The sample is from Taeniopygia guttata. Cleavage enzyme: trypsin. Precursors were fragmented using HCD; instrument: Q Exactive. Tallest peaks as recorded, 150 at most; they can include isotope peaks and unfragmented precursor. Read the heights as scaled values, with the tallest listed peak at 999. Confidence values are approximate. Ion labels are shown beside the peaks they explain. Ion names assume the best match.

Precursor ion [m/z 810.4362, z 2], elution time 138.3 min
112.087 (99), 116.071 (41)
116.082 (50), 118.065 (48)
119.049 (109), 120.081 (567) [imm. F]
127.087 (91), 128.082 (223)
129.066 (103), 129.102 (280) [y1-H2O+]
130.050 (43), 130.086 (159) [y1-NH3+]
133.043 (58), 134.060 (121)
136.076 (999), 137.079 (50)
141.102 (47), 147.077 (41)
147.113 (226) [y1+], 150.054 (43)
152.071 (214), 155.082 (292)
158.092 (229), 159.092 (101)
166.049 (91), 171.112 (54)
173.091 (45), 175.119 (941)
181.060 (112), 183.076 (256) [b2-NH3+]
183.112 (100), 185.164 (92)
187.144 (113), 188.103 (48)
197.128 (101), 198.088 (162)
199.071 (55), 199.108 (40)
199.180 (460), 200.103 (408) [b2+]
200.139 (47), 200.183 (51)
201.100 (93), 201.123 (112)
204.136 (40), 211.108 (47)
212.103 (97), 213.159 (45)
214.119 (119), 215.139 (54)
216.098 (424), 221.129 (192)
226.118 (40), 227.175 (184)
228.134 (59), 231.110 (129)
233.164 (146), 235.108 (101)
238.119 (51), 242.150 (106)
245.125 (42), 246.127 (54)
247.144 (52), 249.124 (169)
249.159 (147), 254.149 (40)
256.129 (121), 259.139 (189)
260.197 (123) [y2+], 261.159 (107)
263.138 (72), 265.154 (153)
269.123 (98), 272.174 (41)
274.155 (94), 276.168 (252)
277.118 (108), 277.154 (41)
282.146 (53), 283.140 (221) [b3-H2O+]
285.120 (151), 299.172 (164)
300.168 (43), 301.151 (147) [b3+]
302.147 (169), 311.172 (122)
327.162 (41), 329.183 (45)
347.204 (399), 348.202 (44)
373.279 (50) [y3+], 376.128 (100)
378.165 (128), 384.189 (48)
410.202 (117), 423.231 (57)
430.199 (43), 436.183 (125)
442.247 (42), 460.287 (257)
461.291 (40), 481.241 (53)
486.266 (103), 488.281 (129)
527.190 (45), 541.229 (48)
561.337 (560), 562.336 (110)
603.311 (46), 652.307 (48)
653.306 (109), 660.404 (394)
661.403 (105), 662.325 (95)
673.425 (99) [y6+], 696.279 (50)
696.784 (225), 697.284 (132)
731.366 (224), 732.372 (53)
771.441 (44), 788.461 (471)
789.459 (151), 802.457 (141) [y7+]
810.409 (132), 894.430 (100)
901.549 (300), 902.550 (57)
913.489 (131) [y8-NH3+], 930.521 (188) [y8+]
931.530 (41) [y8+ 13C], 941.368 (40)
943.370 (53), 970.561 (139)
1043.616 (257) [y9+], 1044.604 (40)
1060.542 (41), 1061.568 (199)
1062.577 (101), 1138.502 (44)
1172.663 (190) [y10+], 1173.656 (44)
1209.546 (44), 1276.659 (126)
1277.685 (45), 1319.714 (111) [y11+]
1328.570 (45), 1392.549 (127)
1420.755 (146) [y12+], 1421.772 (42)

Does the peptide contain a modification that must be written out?
No, none.

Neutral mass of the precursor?
Subtract 1.00728 from the m/z and multiply the result by 2: 1618.858 Da.

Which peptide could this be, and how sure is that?
AQTFELQESNVLLK
How sure: very strong
Could also be: nothing close

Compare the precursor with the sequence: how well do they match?
From the calculated m/z, 810.4356, an error of +0.7 ppm follows.

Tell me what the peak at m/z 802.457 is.
At m/z 802.457 the ion is y7+, which denotes the last 7 residues (ESNVLLK), charge 1+.

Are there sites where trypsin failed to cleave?
Missed cleavages: none.